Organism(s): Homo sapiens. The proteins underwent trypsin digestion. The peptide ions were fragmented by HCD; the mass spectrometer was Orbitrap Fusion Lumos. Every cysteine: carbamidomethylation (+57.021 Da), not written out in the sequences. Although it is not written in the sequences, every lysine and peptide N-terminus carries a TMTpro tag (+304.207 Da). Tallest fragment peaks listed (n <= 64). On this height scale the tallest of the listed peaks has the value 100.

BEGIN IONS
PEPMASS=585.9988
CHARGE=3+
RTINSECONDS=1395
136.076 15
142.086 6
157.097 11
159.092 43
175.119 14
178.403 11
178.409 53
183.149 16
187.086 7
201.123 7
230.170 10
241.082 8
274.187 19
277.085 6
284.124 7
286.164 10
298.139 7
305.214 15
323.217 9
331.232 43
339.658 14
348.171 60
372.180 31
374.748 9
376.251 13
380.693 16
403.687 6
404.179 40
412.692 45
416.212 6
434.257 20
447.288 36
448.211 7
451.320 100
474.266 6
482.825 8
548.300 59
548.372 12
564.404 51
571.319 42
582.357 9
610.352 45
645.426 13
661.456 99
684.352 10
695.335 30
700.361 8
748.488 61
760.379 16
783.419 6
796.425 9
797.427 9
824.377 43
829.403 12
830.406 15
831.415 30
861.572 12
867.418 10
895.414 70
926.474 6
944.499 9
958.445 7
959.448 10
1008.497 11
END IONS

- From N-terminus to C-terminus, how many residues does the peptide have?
  Number of residues: 10.

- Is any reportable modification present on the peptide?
  Yes, as follows: oxidation on M3.

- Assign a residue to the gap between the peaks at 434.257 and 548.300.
  The interval measures 114.043 and matches asparagine (N), residue mass 114.043.

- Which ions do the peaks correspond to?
  451.320: y1 +K
564.404: y2 +L
661.456: y3 +P
331.232: y3++
748.488: y4 +S
374.748: y4++
861.572: y5 +I
434.257: b1 +E
548.300: b2 +N
695.335: b3 +M[Oxidation]
824.377: b4 +E
895.414: b5 +A
1008.497: b6 +I
760.379: b4-CH4SO
831.415: b5-CH4SO
944.499: b6-CH4SO
867.418: a5
201.123: internal IS
277.085: internal M[Oxidation]E
305.214: cleaved tag

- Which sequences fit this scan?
  ENM[Oxidation]EAISPLK 99%
Further peaks fit a co-eluting peptide: AAYWEEEPAEVR [z=3] - y1 175.119, y2 274.187, b2 447.288, y4 474.266, y5 571.319, b3 610.352, y6 700.361, y7 829.403, y8 958.445